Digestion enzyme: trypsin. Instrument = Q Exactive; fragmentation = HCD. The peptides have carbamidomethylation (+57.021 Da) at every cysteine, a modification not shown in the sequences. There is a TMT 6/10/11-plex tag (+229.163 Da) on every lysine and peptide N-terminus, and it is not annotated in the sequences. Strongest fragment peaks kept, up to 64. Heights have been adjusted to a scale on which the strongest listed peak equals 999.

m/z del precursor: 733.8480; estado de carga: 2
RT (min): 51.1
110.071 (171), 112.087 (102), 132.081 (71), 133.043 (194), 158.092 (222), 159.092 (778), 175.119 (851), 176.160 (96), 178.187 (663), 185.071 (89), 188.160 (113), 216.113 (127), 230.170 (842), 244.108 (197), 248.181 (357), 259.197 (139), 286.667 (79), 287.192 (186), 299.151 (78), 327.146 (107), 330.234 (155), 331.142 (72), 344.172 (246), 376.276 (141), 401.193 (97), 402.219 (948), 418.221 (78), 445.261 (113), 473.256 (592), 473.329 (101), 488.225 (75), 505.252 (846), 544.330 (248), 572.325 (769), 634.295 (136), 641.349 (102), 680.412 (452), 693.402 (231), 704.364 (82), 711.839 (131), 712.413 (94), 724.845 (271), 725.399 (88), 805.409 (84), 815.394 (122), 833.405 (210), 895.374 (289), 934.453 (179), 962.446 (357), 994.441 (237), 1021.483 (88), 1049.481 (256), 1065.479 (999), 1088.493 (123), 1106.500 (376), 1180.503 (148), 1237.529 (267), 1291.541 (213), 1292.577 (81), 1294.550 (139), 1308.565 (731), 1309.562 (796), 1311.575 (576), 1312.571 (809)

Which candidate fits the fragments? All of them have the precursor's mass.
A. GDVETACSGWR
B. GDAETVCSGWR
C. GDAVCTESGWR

GDAVCTESGWR, listed as C. b and y ions matched to peaks: 11 for A, 13 for B and 17 for C.

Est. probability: 0.99
What each peak is: 175.12 y1, 418.22 y3, 505.25 y4, 634.30 y5, 895.37 y7, 994.44 y8, 1065.48 y9, 1180.50 y10, 287.19 b1, 402.22 b2, 473.26 b3, 572.33 b4, 833.41 b6, 962.45 b7, 1049.48 b8, 1106.50 b9, 1292.58 b10, 158.09 y1-NH3, 344.17 y2-NH3, 401.19 y3-NH3, 488.23 y4-NH3, 815.39 b6-H2O, 1088.49 b9-H2O, 259.20 a1, 445.26 a3, 544.33 a4, 805.41 a6, 934.45 a7, 1021.48 a8, 724.85 parent-H2O²⁺, 216.11 GW-CO internal, 244.11 GW internal, 331.14 AVC internal, 112.09 imm. R-NH3, 133.04 imm. C(cam), 159.09 imm. W, 230.17 cleaved tag